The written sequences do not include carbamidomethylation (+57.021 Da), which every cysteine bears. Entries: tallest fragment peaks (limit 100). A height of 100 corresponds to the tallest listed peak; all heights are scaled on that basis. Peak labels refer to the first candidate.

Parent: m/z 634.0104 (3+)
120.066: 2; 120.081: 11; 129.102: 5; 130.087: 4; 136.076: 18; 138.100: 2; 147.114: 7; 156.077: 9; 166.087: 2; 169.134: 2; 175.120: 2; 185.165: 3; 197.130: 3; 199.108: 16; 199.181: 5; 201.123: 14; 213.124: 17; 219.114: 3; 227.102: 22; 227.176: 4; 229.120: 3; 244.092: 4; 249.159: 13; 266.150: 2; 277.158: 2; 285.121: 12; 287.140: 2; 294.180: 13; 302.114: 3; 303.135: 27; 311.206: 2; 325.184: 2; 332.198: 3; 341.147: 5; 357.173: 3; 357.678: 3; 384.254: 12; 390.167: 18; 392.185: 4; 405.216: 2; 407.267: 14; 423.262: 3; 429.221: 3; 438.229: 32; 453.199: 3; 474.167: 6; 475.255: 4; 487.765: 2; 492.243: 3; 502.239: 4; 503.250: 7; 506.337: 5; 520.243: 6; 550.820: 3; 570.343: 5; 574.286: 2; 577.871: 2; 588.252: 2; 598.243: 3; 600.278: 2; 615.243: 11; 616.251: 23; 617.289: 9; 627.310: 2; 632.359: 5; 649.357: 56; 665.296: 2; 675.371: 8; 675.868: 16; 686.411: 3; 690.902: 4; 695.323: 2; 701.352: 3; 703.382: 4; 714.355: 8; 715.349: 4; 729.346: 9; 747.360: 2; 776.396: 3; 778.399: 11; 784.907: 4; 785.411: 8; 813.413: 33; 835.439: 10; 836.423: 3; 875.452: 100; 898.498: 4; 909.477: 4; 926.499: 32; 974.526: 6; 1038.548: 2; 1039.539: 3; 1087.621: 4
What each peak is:
* 129.102 = y1-H2O
* 130.087 = y1-NH3
* 136.076 = Y immonium
* 147.114 = y1
* 169.134 = internal PV-CO
* 197.130 = internal PV
* 199.108 = internal EP-CO
* 227.102 = internal EP
* 244.092 = internal NE
* 249.159 = a2
* 277.158 = b2
* 294.180 = internal PPV
* 325.184 = y5^2
* 341.147 = internal NEP
* 390.167 = internal PEY
* 407.267 = internal PPVL
* 423.262 = y3
* 429.221 = y7-H2O^2
* 438.229 = y7^2
* 453.199 = internal PEPE
* 487.765 = y8^2
* 502.239 = b4-H2O
* 503.250 = internal PEYI
* 506.337 = internal PPVLV
* 520.243 = b4
* 600.278 = b5-NH3
* 617.289 = b5
* 649.357 = y5
* 690.902 = y12^2
* 714.355 = b6
* 729.346 = internal PEPEYI
* 778.399 = y6
* 813.413 = b7
* 875.452 = y7
* 909.477 = b8-NH3
* 926.499 = b8
* 974.526 = y8
* 1087.621 = y9
Best match: YINEPPVLVPEPEYIK
Confidence: 99%
Share of listed intensity explained: 62%
Cleavages seen: 11 of 15
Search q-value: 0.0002
Protein's organism: Aspergillus oryzae
Neutral mass: 1899.009 Da
Stretches of unproven order: Y1-I2, N3-E4, P12-E13, Y14-I15

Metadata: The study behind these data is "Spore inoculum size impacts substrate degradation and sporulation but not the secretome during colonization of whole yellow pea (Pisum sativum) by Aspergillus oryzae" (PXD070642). Species in the dataset: Lathyrus oleraceus and Aspergillus oryzae RIB40. Sample details: material: aqueous extract of colonized pea; time: 7 days; medium: whole yellow pea (solid-state fermentation). Protein cleavage by trypsin. Which instrument? Orbitrap Exploris 480.